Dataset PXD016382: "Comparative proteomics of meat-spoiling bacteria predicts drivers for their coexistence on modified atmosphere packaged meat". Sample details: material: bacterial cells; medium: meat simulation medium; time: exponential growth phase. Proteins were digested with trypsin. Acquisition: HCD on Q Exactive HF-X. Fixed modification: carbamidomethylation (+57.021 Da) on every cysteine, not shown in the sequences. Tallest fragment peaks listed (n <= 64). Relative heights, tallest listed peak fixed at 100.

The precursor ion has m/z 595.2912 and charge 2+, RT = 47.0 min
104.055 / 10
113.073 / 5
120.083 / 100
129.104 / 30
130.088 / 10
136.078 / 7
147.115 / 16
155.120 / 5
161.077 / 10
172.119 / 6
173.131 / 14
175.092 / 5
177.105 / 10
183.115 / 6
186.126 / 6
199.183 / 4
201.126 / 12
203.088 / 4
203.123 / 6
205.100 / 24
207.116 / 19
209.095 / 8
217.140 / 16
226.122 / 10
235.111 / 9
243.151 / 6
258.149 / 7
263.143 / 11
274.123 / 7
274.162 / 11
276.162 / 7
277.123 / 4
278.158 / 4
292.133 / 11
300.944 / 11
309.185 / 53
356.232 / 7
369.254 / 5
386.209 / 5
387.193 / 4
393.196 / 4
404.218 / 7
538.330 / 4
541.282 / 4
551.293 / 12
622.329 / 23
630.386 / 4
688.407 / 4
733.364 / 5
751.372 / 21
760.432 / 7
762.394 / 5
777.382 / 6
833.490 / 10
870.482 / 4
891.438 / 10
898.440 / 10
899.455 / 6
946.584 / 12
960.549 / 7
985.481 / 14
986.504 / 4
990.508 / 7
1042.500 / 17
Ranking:
1. FGSFEAFQEK [99%]
Modifications: none
Chemical formula: C56H76N12O17
Precursor error: +19.1 ppm
Bonds covered: 9 of 9
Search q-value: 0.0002
Residues the ladder does not order: none
Identified fragments: immonium F = 120.083 | y1-H2O = 129.104 | b2 = 205.100 | y5 = 622.329 | y6 = 751.372 | int SF-CO = 207.116 | y9 = 1042.500 | y1 = 147.115 | y8 = 985.481 | y4 = 551.293 | b3 = 292.133 | y1-NH3 = 130.088 | y7 = 898.440 | a2 = 177.105 | int SF = 235.111 | y2-H2O = 258.149 | y2 = 276.162 | b3-H2O = 274.123 | y3 = 404.218 | y6-H2O = 733.364 | y3-H2O = 386.209 | y3-NH3 = 387.193 | int FE = 277.123